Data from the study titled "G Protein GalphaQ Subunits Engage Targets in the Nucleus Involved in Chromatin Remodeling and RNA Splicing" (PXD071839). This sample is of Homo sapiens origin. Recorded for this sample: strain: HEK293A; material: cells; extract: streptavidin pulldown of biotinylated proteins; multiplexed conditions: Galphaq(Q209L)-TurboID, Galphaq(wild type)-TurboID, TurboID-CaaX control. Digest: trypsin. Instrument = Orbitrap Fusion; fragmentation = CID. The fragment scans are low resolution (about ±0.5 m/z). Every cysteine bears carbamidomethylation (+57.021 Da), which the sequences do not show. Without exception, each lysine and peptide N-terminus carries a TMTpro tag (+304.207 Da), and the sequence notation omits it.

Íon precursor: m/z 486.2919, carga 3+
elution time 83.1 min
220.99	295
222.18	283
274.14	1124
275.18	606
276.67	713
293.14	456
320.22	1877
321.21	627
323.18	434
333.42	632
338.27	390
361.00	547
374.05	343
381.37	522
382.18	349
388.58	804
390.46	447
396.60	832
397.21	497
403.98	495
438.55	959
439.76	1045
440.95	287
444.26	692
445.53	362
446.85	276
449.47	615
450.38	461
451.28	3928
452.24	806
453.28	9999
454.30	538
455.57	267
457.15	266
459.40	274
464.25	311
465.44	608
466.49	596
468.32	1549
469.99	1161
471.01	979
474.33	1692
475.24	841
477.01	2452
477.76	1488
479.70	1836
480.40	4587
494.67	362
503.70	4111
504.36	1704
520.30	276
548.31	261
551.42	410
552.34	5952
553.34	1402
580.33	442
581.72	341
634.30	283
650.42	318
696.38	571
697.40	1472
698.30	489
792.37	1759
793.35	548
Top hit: MDLGAITK [possible, 60%]; else TAEWLTK [possible, 40%]
Another sequence also explains some of the peaks.
Precursor neutral mass: 1455.854 Da
Identified fragments (top candidate):
mz,ion
396.60,b5++
451.28,y1
452.24,y1 13C
453.28,b6++
480.40,precursor-H2O+++
503.70,b7++
552.34,y2
553.34,y2 13C
792.37,b5